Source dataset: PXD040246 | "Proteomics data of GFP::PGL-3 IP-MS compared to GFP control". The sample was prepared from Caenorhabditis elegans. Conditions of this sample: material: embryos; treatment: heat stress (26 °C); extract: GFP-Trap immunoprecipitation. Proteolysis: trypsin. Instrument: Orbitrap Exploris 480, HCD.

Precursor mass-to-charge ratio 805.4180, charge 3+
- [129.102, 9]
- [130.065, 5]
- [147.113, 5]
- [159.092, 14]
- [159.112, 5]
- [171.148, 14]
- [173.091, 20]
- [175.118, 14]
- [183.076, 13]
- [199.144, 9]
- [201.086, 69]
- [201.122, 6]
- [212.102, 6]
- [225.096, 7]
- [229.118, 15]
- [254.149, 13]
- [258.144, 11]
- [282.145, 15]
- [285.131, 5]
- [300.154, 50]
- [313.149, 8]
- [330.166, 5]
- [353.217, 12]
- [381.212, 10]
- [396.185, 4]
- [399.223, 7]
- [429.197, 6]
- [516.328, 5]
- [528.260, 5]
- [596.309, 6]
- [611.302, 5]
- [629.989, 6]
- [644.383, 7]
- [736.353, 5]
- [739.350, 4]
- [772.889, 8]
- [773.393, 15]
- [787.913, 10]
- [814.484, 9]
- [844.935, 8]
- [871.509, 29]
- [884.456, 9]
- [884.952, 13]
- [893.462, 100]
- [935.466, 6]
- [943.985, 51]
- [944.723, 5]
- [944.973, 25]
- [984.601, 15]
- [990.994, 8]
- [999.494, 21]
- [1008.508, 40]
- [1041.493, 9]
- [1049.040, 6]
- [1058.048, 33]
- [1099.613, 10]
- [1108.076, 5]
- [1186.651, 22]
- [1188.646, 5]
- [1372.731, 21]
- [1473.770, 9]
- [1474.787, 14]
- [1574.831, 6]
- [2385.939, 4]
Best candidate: EAVVETPNTTWSDIGGLQNVKR, 0.99
Modifications: none
Backbone bonds with an ion: 17 of 21
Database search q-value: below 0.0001
Observed mass: 2413.232 Da
Order taken from the database: E1-A2, G16-L17, N19-K21
Marked peaks:
- [129.102, 9] ?
- [130.065, 5] ?
- [147.113, 5] ?
- [159.092, 14] immonium W
- [159.112, 5] ?
- [171.148, 14] int VV-CO
- [173.091, 20] a2
- [175.118, 14] y1
- [183.076, 13] b2-H2O
- [199.144, 9] int VV
- [201.086, 69] b2
- [201.122, 6] int VE-CO
- [212.102, 6] int PN
- [225.096, 7] ?
- [229.118, 15] int VE
- [254.149, 13] ?
- [258.144, 11] ?
- [282.145, 15] b3-H2O
- [285.131, 5] ?
- [300.154, 50] b3
- [313.149, 8] int TPN
- [330.166, 5] int VET
- [353.217, 12] ?
- [381.212, 10] b4-H2O
- [396.185, 4] ?
- [399.223, 7] b4
- [429.197, 6] ?
- [516.328, 5] y4
- [528.260, 5] b5
- [596.309, 6] ?
- [611.302, 5] b6-H2O
- [629.989, 6] ?
- [644.383, 7] y5
- [736.353, 5] ?
- [739.350, 4] ?
- [772.889, 8] ?
- [773.393, 15] ?
- [787.913, 10] y14 2+
- [814.484, 9] y7
- [844.935, 8] y15 2+
- [871.509, 29] y8
- [884.456, 9] y16-H2O 2+
- [884.952, 13] y16-NH3 2+
- [893.462, 100] y16 2+
- [935.466, 6] y17-NH3 2+
- [943.985, 51] y17 2+
- [944.723, 5] ?
- [944.973, 25] ?
- [984.601, 15] y9
- [990.994, 8] ?
- [999.494, 21] y18-H2O 2+
- [1008.508, 40] y18 2+
- [1041.493, 9] ?
- [1049.040, 6] y19-H2O 2+
- [1058.048, 33] y19 2+
- [1099.613, 10] y10
- [1108.076, 5] ?
- [1186.651, 22] y11
- [1188.646, 5] ?
- [1372.731, 21] y12
- [1473.770, 9] y13
- [1474.787, 14] ?
- [1574.831, 6] y14
- [2385.939, 4] ?